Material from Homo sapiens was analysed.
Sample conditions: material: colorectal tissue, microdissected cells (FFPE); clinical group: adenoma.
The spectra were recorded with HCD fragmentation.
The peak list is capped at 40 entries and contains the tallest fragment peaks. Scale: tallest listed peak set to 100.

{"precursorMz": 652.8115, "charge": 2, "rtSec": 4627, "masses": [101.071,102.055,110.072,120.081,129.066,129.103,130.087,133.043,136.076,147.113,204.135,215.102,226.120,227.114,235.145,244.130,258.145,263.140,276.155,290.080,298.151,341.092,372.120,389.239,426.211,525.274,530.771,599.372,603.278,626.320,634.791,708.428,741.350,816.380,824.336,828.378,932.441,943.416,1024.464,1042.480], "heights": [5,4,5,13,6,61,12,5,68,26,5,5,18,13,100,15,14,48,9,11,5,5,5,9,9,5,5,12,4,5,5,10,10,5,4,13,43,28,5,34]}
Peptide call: YVVDSDTVQAHA
Match confidence: confident
Modified residues: none
Formula: C56H85N15O21
Calculated monoisotopic mass: 1303.6044 Da
Precursor mass error: +3.1 ppm
Intensity explained: 54%
Backbone bonds with an ion: 9 of 11
Protein: Synaptopodin-2 (SYNPO2, Q9UMS6)
Observed mass: 1303.608 Da
Stretches of unproven order: Y1-V2, H11-A12
Peak annotations: 227.114 y2+ | 298.151 y3+ | 426.211 y4+ | 525.274 y5+ | 626.320 y6+ | 741.350 y7+ | 828.378 y8+ | 943.416 y9+ | 1042.480 y10+ | 263.140 b2+ | 1024.464 y10-H2O+ | 235.145 a2+ | 215.102 internal VD | 101.071 Imm-Q | 110.072 Imm-H | 136.076 Imm-Y